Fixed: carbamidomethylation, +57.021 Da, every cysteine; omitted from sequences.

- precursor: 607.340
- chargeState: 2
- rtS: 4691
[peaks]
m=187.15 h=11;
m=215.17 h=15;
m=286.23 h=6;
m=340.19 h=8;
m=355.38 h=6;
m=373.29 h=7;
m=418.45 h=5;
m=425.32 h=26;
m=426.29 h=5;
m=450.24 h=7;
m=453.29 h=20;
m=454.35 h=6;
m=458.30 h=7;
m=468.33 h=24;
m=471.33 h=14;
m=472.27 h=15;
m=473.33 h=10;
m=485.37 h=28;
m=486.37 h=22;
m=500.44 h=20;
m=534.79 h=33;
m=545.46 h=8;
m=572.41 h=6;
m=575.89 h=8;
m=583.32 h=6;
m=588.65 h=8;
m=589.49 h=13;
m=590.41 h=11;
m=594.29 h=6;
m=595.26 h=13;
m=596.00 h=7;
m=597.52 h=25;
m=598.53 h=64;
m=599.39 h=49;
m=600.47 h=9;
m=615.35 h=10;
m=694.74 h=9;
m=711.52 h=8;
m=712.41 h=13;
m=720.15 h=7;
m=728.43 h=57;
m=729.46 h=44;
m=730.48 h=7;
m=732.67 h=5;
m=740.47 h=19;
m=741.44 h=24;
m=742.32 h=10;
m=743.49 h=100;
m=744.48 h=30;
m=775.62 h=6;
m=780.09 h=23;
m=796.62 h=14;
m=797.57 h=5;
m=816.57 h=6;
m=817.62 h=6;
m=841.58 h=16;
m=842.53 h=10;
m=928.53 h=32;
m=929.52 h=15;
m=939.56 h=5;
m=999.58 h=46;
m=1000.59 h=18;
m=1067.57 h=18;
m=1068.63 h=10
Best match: TLASLENPLQK
Conf.: high
Mods: none
Formula: C53H92N14O18
Bonds covered: 8 of 10
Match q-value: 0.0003
Observed mass: 1212.665 Da
Stretches of unproven order: T1-L2, P8-L9
Peaks accounted for: 187.15: a2 | 215.17: b2 | 286.23: b3 | 355.38: b4-H2O | 373.29: b4 | 458.30: a5 | 468.33: b5-H2O or y4-NH3 | 485.37: y4 | 486.37: b5 | 500.44: y9++ | 598.53: precursor-H2O++ | 599.39: y5 | 600.47: y5 isotope | 615.35: b6 | 712.41: b7-NH3 | 728.43: y6 | 841.58: y7 | 842.53: y7 isotope | 928.53: y8 | 929.52: y8 isotope | 939.56: b9 | 999.58: y9 | 1000.59: y9 isotope | 1067.57: b10 | 1068.63: b10 isotope

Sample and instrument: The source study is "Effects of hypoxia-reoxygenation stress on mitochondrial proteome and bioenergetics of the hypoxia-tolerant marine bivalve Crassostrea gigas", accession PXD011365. The sample originates from Magallana gigas. Recorded for this sample: material: gill mitochondria; extract: phosphoprotein-enriched mitochondrial proteins. Peptides were produced with trypsin as the protease. Fragmentation was carried out by CID. Fragment tolerance: 0.5 m/z.